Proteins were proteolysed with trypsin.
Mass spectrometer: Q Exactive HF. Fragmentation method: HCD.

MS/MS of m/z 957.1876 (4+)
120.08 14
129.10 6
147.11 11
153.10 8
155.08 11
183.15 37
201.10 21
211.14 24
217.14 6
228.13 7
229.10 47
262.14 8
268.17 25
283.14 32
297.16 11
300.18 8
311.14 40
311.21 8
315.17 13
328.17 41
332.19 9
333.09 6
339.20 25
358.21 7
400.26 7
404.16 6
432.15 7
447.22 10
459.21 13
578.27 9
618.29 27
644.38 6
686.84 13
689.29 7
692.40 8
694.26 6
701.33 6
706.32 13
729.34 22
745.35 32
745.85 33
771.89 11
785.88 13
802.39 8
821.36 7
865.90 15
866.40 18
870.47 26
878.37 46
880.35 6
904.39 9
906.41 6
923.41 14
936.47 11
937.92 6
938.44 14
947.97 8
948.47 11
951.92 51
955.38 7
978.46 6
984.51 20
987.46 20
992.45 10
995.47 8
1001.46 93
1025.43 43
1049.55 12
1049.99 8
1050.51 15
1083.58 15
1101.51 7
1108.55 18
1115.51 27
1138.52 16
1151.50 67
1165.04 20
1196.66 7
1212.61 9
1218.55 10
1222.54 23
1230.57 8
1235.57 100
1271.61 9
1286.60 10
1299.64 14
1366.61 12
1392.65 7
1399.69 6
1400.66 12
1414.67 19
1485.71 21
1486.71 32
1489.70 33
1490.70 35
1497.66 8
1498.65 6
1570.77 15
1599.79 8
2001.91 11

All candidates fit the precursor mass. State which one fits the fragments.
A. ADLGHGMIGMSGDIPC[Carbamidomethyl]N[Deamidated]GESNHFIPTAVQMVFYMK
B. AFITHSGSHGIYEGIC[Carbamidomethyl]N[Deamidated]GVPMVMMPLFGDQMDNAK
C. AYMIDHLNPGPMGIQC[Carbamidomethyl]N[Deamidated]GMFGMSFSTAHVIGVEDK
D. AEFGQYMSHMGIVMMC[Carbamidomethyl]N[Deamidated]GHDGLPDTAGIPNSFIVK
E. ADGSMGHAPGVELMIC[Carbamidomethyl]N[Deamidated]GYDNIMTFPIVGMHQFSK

B
How many b and y ions match? 1 for A, 29 for B, 2 for C, 1 for D and 4 for E.

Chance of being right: 99%
Peak labels: 147.11: y1 | 447.22: y4 | 578.27: y5 | 706.32: y6 | 878.37: y8 | 1025.43: y9 | 1138.52: y10 | 1235.57: y11 | 618.29: y11^2+ | 1366.61: y12 | 1497.66: y13 | 332.19: b3 | 938.44: b9 | 995.47: b10 | 1108.55: b11 | 1271.61: b12 | 1400.66: b13 | 729.34: b14^2+ | 1570.77: b15 | 785.88: b15^2+ | 865.90: b16^2+ | 923.41: b17^2+ | 951.92: b18^2+ | 2001.91: b19 | 1001.46: b19^2+ | 1049.99: b20^2+ | 1115.51: b21^2+ | 1165.04: b22^2+ | 1230.57: b23^2+ | 129.10: y1-H2O | 315.17: y3-NH3 | 689.29: y6-NH3 | 1218.55: y11-NH3 | 201.10: b2-H2O | 992.45: b19-H2O^2+ | 183.15: int PL-CO | 211.14: int PL | 229.10: int PM | 328.17: int VPM | 333.09: int C[Carbamidomethyl]N[Deamidated]G | 358.21: int PLF | 432.15: int C[Carbamidomethyl]N[Deamidated]GV | 459.21: int PMVM | 120.08: imm F | 866.40: b16^2+ isotope